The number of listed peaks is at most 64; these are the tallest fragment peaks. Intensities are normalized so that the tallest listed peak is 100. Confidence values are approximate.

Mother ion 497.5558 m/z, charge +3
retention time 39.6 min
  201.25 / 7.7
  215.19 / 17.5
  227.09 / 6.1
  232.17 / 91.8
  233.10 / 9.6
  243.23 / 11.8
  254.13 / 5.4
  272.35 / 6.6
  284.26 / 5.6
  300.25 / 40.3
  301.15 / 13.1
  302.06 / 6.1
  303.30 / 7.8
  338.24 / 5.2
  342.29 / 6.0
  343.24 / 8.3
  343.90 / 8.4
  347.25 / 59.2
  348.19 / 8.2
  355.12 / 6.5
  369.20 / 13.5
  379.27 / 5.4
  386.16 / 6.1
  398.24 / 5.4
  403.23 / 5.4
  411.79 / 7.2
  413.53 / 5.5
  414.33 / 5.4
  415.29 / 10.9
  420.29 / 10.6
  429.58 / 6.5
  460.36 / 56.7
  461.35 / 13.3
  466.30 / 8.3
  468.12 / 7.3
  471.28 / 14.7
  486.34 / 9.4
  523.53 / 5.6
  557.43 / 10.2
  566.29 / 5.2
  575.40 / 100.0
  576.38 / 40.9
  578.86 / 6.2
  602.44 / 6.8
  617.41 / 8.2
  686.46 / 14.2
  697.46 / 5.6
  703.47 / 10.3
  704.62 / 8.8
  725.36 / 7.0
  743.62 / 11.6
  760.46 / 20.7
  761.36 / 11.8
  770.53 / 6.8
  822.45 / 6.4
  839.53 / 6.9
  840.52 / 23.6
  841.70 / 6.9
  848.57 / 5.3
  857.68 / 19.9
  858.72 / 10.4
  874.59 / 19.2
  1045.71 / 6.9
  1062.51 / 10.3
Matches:
#1 DAIEGMNGQDLDGR (high, 99%)
Modifications: none
Molecular formula: C58H95N19O25S
Calculated mass: 1489.6467 Da
Precursor mass error: -0.8 ppm
Precursor neutral mass: 1489.646 Da
Matched peaks:
y2-NH3 or b4²⁺ 215.19
y2 232.17
a3 272.35
b3 300.25
y3 347.25
y4 460.36
y4 M+1 461.35
b5 486.34
y5-H2O 557.43
y5 575.40
y5 M+1 576.38
b6 617.41
y6-NH3 686.46
y6 703.47
y7 760.46
y7 M+1 761.36
y8 874.59
y10 1062.51

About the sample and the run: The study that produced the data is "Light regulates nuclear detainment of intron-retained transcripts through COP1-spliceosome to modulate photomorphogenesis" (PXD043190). The sample under study is from Arabidopsis thaliana. Experimental condition: genotype: DCS4 overexpression (Flag tag); treatment: immunoprecipitation bait DCS4 (Flag tag). Digestion protease: trypsin. Tandem mass spectra were obtained on Orbitrap Fusion by means of HCD fragmentation. The fragment scans are low resolution (about ±0.5 m/z).